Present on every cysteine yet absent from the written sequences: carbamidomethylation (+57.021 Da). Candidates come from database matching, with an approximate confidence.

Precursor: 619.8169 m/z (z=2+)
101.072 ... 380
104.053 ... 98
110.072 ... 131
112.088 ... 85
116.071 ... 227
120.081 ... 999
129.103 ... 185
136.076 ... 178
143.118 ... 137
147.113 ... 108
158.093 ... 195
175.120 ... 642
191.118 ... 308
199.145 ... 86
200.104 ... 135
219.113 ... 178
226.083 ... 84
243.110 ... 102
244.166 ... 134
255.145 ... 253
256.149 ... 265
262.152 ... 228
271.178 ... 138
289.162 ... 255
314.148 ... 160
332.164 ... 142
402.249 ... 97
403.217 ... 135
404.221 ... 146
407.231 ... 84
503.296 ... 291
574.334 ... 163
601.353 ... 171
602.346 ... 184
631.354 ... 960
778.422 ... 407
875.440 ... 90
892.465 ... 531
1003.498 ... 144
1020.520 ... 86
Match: FAQNFGATLGGR (confidence 0.99)
Modified residues: none
Theoretical neutral mass: 1237.6204 Da
Intensity explained: 67%
Bond coverage: 9 of 11
Precursor neutral mass: 1237.619 Da
Annotated peaks:
ion	m/z
immonium F	120.081
y7	631.354
y1	175.120
y9	892.465
y8	778.422
immonium Q	101.072
a2	191.118
y5	503.296
y3	289.162
y1-NH3	158.093
b2	219.113
y6	574.334
int(AQN)	314.148
y10-NH3	1003.498
int(AQ)	200.104
int(QN)	243.110
y4	402.249
y9-NH3	875.440
y10	1020.520
immonium R-NH3	112.088

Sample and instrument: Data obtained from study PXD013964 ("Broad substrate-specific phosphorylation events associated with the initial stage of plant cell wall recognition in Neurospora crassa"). Species: Neurospora crassa. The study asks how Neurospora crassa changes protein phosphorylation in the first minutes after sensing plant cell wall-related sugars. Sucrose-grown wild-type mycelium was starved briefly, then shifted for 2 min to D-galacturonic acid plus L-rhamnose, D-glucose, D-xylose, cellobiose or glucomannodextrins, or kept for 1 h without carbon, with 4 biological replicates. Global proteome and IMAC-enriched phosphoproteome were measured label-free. Recorded for this sample: strain: FGSC 2489; genotype: wild type; medium: Vogel's salts, pre-grown on 2% sucrose; treatment: D-xylose; dose: 2 mM; time: 2 minute. Proteolysis was carried out with trypsin. Analysis was carried out on Q Exactive.